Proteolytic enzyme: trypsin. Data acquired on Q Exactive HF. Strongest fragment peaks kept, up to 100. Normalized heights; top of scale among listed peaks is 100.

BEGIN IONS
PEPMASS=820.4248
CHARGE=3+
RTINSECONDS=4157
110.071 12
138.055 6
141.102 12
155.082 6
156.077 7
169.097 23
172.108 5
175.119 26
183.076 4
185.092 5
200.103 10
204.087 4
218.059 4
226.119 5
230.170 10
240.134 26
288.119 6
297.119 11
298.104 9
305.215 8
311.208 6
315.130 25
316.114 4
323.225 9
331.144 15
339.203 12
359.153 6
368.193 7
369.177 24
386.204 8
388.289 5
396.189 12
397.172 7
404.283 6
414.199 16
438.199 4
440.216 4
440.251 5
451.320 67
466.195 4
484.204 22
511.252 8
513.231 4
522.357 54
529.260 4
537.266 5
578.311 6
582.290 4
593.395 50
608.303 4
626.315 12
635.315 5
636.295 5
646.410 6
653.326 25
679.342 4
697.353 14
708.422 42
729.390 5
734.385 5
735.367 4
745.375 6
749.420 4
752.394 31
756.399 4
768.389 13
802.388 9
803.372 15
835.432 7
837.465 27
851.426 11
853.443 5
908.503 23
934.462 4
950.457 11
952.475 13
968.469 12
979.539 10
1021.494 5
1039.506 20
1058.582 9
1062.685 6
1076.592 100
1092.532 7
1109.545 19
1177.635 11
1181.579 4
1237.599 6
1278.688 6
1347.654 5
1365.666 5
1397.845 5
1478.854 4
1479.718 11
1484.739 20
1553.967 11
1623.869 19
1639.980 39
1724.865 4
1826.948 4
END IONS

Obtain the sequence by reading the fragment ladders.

The precursor sits at m/z 820.4248 with charge 3+, so the neutral mass is 2458.253 Da.

y ladder as read from the C-terminus, with water plus a proton (19.018) as the base:
y1 451.320: +432.302 = K(+304.21)
y2 522.357: +71.037 = A
y3 593.395: +71.038 = A
y4 708.422: +115.027 = D
y5 837.465: +129.043 = E
y6 908.503: +71.038 = A
y7 979.539: +71.036 = A
y8 1076.592: +97.053 = P
y9 1177.635: +101.043 = T
y10 1278.688: +101.053 = T
Step from the last y ion to MH+: 1180.57 = residues not identified by this step

In the b series, reading runs from the N-terminus and begins at a proton (1.007):
b2 200.103: +199.096 = a gap that may be A + Q (this step gives no order)
b3 315.130: +115.027 = D
b4 414.199: +99.069 = V
b5 511.252: +97.053 = P
b6 582.290: +71.038 = A
b7 653.326: +71.036 = A
b8 752.394: +99.068 = V
b9 853.443: +101.049 = T
b10 968.469: +115.026 = D
b11 1039.506: +71.037 = A
b13 1181.579: +142.073 = perhaps A + A

Together the steps give (199.096 Da)DVPAAVTDA(142.073 Da)TTPAAEDAAK[+304.2071], with each open stretch written as its mass.

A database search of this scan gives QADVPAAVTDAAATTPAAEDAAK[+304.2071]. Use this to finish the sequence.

- QA: calculated 199.096, observed 199.096
- AA: calculated 142.074, observed 142.073
Peptide mass: 2458.251 Da (calculated).

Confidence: very high
Peak identities: y8 = 1076.592 | y1 = 451.320 | y2 = 522.357 | y3 = 593.395 | y4 = 708.422 | b8 = 752.394 | y5 = 837.465 | internal-PAA = 240.134 | b7 = 653.326 | b3 = 315.130 | internal-PAAE = 369.177 | internal-PA = 169.097 | y6 = 908.503 | internal-PAAED = 484.204 | b11 = 1039.506 | b4 = 414.199 | b4-H2O = 396.189 | b10 = 968.469 | internal-PA-CO = 141.102 | internal-VPAA = 339.203 | b10-H2O = 950.457 | y9 = 1177.635 | b3-H2O = 297.119 | b2 = 200.103 | y7 = 979.539 | b3-NH3 = 298.104 | y8-H2O = 1058.582 | intact tag = 305.215 | b5 = 511.252 | a4 = 386.204 | b9-H2O = 835.432 | b12-H2O = 1092.532 | b4-NH3 = 397.172 | y10 = 1278.688 | internal-TDA = 288.119 | b9 = 853.443 | b15-H2O = 1365.666 | b11-H2O = 1021.494 | b7-H2O = 635.315 | a2 = 172.108 | b8-H2O = 734.385 | internal-PAAVT = 440.251 | b7-NH3 = 636.295 | b8-NH3 = 735.367 | b2-NH3 = 183.076 | internal-AED = 316.114 | b6 = 582.290 | b13 = 1181.579